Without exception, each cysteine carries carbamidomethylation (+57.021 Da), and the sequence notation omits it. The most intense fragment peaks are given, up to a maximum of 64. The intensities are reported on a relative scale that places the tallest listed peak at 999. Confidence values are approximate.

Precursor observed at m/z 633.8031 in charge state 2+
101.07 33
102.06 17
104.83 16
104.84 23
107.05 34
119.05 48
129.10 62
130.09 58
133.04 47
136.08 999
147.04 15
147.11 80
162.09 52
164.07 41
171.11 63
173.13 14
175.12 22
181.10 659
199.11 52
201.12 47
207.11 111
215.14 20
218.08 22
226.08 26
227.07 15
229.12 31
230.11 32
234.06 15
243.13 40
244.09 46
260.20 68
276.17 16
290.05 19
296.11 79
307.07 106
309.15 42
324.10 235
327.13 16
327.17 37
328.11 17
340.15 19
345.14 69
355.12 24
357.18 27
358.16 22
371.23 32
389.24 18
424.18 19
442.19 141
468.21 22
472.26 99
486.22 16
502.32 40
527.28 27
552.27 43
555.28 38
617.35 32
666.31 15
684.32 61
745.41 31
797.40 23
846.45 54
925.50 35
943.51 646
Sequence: YCPTQDLELK (almost certain, 99%)
PTMs: only the fixed ones | Molecular formula: C55H87N13O19S | Calculated monoisotopic mass: 1265.5962 Da | Mass error: -3.6 ppm | Bonds covered: 9 of 9 | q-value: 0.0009 | From protein: Probable voltage-dependent anion-selective channel, putative (Bma-vdac-1, A0A4E9ETX3) | Taxon: Brugia malayi
Annotated peaks:
imm(Y) 136.08
internal PT-H2O 181.10
y8 943.51
b2 324.10
internal PTQD 442.19
y8 2+ 472.26
y1 147.11
a2 296.11
internal TQD 345.14
y2 260.20
internal PT-CO 171.11
y1-H2O 129.10
internal PTQDLE 684.32
y1-NH3 130.09
y7 846.45
internal PT 199.11
internal DL-CO 201.12
imm(C(cam)) 133.04
internal QD 244.09
y9 2+ 552.27
internal PTQ-H2O 309.15
y4 502.32
internal LE 243.13
internal PTQDL 555.28
internal PTQ 327.17
y8-H2O 925.50
imm(Q) 101.07
y3-H2O 371.23
internal TQ 230.11
y5 617.35
internal DL 229.12
y6 745.41
internal QDL 357.18
internal DLE 358.16
internal LE-CO 215.14
internal DLE-H2O 340.15
y3 389.24
imm(E) 102.06
internal QDLE 486.22
internal TQD-H2O 327.13

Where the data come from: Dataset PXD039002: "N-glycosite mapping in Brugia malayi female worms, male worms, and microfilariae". Organism(s): Brugia malayi. Recorded for this sample: material: microfilariae; time: microfilariae; treatment: PNGase F deglycosylation in 18O water; extract: total tryptic peptides (no enrichment). The digestion used trypsin. MS2 spectra: HCD, acquired on Q Exactive.